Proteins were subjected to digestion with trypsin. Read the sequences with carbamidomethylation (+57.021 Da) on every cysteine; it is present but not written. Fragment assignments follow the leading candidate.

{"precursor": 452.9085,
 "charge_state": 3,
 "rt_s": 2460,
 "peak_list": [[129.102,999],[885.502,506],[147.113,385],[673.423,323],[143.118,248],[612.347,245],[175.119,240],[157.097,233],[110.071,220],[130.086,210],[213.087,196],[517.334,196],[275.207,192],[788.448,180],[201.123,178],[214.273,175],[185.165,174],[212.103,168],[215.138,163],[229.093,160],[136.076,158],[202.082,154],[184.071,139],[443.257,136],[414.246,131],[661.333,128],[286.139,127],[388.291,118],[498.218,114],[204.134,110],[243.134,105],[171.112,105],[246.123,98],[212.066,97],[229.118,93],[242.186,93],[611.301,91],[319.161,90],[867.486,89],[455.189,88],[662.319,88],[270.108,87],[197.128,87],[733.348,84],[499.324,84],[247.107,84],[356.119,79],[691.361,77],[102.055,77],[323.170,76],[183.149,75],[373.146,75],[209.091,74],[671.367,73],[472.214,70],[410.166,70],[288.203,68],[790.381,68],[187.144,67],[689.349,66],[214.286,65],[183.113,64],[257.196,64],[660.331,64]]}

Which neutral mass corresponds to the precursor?
1355.704 Da, i.e. (m/z − 1.00728) × 3.

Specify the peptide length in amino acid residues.
It contains 13 residues.

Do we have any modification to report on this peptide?
None.

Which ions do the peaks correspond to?
147.11 y1 +K, 275.21 y2 +K, 388.29 y3 +I, 517.33 y4 +E, 673.42 y6 +GV, 788.45 y7 +D, 885.50 y8 +P, 443.26 y8^2+, 157.10 b2 +VG, 472.21 b5 +SNN, 130.09 y1-NH3, 257.20 y2-H2O, 499.32 y4-H2O, 867.49 y8-H2O, 455.19 b5-NH3, 129.10 a2, 184.07 internal-SN-H2O, 201.12 internal-VE-CO, 202.08 internal-SN, 212.10 internal-NP, 213.09 internal-PD, 215.14 internal-EI-CO, 229.09 internal-NN, 229.12 internal-VE, 242.19 internal-IK, 243.13 internal-EI, 270.11 internal-PDG, 286.14 internal-GVE, 373.15 internal-GSNN, 498.22 internal-PDGVE, 611.30 internal-PDGVEI, 102.06 E immonium

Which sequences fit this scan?
VGSNNPDGVEIKK
Confidence: very high

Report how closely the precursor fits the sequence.
The calculated m/z comes out at 452.9088, for an error of -0.6 ppm.

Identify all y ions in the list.
y1, y2, y3, y4, y6, y7 and y8.